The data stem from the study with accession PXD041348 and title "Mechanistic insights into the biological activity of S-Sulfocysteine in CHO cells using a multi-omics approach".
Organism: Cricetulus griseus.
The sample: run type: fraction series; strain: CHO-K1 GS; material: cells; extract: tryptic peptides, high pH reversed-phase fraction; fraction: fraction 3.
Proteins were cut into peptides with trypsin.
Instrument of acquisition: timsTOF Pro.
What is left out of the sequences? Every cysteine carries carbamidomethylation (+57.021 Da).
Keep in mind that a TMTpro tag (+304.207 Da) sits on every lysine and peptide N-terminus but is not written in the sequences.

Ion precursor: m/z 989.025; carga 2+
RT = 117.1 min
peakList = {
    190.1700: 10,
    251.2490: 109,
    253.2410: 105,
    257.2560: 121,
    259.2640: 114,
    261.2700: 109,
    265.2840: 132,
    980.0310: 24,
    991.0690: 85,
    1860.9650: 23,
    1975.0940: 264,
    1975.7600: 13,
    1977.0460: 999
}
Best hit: TAAANAAAGAAENAFRVP
Estimated confidence: weak, 60%
Observed mass: 1976.035 Da
Fragment assignments: p+ 1977.0460 | p-H2O++ 980.0310